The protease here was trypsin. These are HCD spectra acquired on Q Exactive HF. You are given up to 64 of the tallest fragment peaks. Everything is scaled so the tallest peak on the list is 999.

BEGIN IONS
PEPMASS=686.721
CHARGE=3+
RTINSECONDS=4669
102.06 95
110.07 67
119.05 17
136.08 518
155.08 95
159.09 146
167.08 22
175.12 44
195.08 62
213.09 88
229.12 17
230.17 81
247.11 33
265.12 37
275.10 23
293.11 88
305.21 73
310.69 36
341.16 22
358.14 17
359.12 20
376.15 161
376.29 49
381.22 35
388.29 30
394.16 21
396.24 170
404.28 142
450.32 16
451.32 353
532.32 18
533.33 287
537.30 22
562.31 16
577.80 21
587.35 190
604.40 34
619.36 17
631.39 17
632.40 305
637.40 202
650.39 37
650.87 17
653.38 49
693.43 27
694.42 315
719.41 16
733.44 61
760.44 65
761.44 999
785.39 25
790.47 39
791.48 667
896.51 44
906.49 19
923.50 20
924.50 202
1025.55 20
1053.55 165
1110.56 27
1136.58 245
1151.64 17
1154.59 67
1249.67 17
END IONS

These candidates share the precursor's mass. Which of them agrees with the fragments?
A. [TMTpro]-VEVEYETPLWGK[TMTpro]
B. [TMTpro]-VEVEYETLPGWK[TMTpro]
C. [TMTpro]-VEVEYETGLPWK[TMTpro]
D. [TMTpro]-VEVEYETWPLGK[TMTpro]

Option B.

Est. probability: 0.99
Fragment ions:
* 451.32 = y1
* 637.40 = y2
* 694.42 = y3
* 791.48 = y4
* 396.24 = y4^2+
* 404.28 = b1
* 533.33 = b2
* 632.40 = b3
* 761.44 = b4
* 924.50 = b5
* 1053.55 = b6
* 1154.59 = b7
* 310.69 = y2-NH3^2+
* 906.49 = b5-H2O
* 1136.58 = b7-H2O
* 1249.67 = b8-H2O
* 376.29 = a1
* 604.40 = a3
* 733.44 = a4
* 896.51 = a5
* 1025.55 = a6
* 155.08 = internal-PG
* 229.12 = internal-EV
* 265.12 = internal-EY-CO
* 275.10 = internal-EY-H2O
* 293.11 = internal-EY
* 341.16 = internal-PGW
* 376.15 = internal-YET-H2O
* 394.16 = internal-YET
* 102.06 = imm. E
* 136.08 = imm. Y
* 159.09 = imm. W
* 305.21 = whole tag